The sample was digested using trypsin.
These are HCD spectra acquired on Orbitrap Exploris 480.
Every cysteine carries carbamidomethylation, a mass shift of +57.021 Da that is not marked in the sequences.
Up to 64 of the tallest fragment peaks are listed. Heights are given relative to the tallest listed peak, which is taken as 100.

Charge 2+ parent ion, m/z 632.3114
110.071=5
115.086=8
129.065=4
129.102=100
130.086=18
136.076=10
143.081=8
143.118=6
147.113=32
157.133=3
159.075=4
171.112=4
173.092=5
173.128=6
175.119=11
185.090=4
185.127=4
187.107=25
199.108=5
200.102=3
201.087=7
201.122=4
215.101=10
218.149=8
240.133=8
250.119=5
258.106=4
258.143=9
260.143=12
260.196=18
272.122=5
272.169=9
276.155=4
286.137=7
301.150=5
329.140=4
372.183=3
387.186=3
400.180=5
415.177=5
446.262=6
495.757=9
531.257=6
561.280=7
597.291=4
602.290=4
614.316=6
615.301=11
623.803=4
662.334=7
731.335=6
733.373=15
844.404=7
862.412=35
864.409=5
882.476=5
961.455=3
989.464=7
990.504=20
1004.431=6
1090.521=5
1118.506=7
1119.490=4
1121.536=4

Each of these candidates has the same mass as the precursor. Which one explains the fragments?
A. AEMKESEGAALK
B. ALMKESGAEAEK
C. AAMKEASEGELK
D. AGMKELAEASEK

Option: C; peptide: AAMKEASEGELK.

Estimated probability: 90%
Annotated peaks:
129.102 → y1-H2O
862.412 → y8
147.113 → y1
990.504 → y9
130.086 → y1-NH3
260.196 → y2
733.373 → y7
495.757 → y9++
115.086 → a2
143.081 → b2
561.280 → y10++
662.334 → y6
844.404 → y8-H2O
446.262 → y4
1004.431 → b10
531.257 → b5
602.290 → b6
1121.536 → y10
623.803 → parent-NH3++